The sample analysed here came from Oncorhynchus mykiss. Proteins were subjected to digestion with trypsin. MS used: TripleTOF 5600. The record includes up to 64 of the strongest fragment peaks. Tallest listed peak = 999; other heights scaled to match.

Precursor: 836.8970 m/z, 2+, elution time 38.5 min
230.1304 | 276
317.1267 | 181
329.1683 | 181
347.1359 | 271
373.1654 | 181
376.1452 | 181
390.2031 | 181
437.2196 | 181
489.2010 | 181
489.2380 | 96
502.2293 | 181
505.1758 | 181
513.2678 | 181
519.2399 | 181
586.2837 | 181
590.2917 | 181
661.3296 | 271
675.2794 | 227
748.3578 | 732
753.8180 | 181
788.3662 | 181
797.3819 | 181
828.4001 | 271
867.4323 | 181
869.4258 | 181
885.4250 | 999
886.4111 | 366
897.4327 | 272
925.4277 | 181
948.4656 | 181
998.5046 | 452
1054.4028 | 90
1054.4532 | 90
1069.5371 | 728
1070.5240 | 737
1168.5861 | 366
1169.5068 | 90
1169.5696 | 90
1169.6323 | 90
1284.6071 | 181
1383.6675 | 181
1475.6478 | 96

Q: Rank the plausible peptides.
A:
- WASC(+57.02)VALHSAAESQR [0.99]

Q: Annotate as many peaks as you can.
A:
mz,ion
230.1304,a2
347.1359,internal-SC(+57.02)V
390.2031,y3
502.2293,y4-NH3
590.2917,y5
661.3296,y6
675.2794,b6
748.3578,y7
788.3662,b7
885.4250,y8
897.4327,a8
925.4277,b8
998.5046,y9
1069.5371,y10
1168.5861,y11

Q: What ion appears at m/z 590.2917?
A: m/z 590.2917 is y5: the last 5 residues (AESQR), charge 1+.